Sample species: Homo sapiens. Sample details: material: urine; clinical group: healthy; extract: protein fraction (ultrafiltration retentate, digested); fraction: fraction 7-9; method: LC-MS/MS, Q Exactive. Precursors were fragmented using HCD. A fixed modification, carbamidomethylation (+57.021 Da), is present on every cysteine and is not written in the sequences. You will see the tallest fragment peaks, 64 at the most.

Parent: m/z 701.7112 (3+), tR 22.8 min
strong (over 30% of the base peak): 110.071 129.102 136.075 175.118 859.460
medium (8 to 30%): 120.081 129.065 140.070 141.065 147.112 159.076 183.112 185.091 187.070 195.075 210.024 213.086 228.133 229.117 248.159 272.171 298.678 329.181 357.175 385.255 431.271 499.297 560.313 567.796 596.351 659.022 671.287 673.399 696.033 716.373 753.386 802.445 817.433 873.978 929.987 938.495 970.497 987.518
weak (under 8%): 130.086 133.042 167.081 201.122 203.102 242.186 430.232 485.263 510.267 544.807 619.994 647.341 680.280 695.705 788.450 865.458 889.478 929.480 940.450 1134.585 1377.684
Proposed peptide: GAVELKKNEFQGELEKQR
Probability: 0.99
PTMs: none | Mass error: -0.1 ppm | Cleavages seen: 13 of 17
Fragment matches:
y(7) 859.460
y(1) 175.118
b(3) 228.133
imm(F) 120.081
y(13)²⁺ 817.433
b(4) 357.175
y(5) 673.399
y(12)²⁺ 753.386
y(15)²⁺ 938.495
VE internal 229.117
y(3) 431.271
y(4) 560.313
y(14)²⁺ 873.978
y(8) 987.518
precursor-NH3³⁺ 696.033
GE internal 187.070
GE-CO internal 159.076
y(16)³⁺ 659.022
b(2) 129.065
y(8)-NH3 970.497
y(15)-NH3²⁺ 929.987
a(4) 329.181
y(6) 802.445
y(9)²⁺ 567.796
VE-CO internal 201.122
y(9) 1134.585
y(14)-NH3²⁺ 865.458
y(7)²⁺ 430.232
precursor-H2O³⁺ 695.705
LK internal 242.186